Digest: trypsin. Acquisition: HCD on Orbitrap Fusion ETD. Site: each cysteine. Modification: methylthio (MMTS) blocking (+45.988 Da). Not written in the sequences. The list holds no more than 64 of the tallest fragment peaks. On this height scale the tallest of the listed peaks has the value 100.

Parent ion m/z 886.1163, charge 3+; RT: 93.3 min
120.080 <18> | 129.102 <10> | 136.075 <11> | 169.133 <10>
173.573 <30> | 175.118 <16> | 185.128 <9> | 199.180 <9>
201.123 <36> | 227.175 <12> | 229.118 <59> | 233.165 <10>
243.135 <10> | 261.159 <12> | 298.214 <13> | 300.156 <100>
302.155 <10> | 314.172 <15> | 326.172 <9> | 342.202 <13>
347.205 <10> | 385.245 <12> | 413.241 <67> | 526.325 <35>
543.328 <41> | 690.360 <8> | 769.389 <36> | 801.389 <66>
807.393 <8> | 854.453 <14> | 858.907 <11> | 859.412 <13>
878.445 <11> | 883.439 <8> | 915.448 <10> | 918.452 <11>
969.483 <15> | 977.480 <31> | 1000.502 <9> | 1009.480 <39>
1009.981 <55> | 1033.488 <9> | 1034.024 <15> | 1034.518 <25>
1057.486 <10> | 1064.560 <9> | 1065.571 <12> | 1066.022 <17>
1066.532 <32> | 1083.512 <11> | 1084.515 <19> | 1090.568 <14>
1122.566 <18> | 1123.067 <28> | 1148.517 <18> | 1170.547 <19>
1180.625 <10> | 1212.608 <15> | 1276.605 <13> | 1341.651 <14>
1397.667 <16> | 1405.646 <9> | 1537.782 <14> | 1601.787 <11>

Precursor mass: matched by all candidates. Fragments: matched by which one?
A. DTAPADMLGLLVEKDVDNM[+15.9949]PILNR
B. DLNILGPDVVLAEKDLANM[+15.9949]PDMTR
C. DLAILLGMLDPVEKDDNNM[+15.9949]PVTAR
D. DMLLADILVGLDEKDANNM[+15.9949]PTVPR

Candidate C, DLAILLGMLDPVEKDDNNM[+15.9949]PVTAR.

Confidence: 0.99
Assigned peaks: 300.156 (b3); 413.241 (b4); 801.389 (y14^2); 229.118 (b2); 1009.981 (y18^2 iso1); 543.328 (y5); 1009.480 (y18^2); 201.123 (a2); 769.389 (y14-CH4SO^2); 526.325 (b5); 1066.532 (y19^2 iso1); 977.480 (y18-CH4SO^2); 1123.067 (y20^2 iso1); 1034.518 (y19-CH4SO^2 iso1); 1084.515 (y10-CH4SO); 1148.517 (y10); 1122.566 (y20^2); 1066.022 (y19^2); 175.118 (y1); 969.483 (y9-CH4SO); 1212.608 (y11-CH4SO); 1034.024 (y19-CH4SO^2); 854.453 (y8-CH4SO); 1090.568 (y20-CH4SO^2); 1341.651 (y12-CH4SO); 298.214 (internal LAI); 859.412 (y15^2 iso1); 1276.605 (y11); 227.175 (internal IL); 385.245 (a4); 1601.787 (y14); 858.907 (y15^2); 918.452 (y8); 347.205 (y3); 302.155 (internal LGM); 915.448 (y16^2); 1057.486 (y19-NH3^2); 185.128 (internal LA); 1033.488 (y9); 1405.646 (y12); 326.172 (internal LDP); 199.180 (internal IL-CO); 690.360 (y6)